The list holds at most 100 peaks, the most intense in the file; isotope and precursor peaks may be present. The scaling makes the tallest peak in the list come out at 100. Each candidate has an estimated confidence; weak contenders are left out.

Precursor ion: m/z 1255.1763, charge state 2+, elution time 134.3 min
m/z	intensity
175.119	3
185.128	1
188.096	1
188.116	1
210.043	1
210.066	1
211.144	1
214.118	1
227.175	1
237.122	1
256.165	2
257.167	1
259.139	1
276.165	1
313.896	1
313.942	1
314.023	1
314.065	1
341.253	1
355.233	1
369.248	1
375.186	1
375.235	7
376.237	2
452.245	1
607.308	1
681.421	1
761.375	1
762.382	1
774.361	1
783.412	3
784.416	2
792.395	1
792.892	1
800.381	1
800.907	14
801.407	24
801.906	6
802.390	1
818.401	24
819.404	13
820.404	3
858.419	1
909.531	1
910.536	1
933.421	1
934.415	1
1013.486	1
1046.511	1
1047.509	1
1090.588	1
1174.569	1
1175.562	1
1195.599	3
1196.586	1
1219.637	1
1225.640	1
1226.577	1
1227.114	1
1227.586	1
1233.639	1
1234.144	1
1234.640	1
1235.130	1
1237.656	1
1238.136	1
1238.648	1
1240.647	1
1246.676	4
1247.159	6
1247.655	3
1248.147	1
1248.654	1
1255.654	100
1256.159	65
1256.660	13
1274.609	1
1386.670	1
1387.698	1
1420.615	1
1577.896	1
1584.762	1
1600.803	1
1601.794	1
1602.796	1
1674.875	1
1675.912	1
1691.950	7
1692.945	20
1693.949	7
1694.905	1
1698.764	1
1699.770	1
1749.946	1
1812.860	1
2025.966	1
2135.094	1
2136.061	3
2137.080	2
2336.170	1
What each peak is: y1 175.119 | b2 185.128 | internal VN 214.118 | b3 256.165 | b3 M+1 257.167 | y2-NH3 259.139 | y2 276.165 | a4 341.253 | internal AAIV 355.233 | b4 369.248 | y3 375.235 | y3 M+1 376.237 | b7 681.421 | y7 761.375 | y15-NH3(2+) 792.395 | y15-NH3(2+) M+1 792.892 | y8-H2O 800.381 | y15(2+) 800.907 | y15(2+) M+1 801.407 | y15(2+) M+2 801.906 | y8 818.401 | y8 M+1 819.404 | y8 M+2 820.404 | y16(2+) 858.419 | b9 909.531 | b9 M+1 910.536 | y9 933.421 | y10 1046.511 | y10 M+1 1047.509 | y11 1174.569 | precursor-NH3(2+) 1246.676 | y15 1600.803 | b16 1691.950 | b21 2135.094
Proposed sequence: LAAIVNVIDGNRVQIDGPSSDVTR 0.99
Mods: none; Elemental formula: C106H181N33O37; Calculated monoisotopic mass: 2508.3296 Da; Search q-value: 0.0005; Protein's organism: Caenorhabditis elegans; Neutral mass: 2508.338 Da; Order taken from the database: L1-A2, V5-V7, G10-V13, P18-D21

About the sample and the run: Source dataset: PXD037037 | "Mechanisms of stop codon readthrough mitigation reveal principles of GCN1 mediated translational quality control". The study's record names Caenorhabditis elegans and Homo sapiens. Enzymatic digestion was performed using trypsin. Instrument: Q Exactive HF (fragmentation by HCD).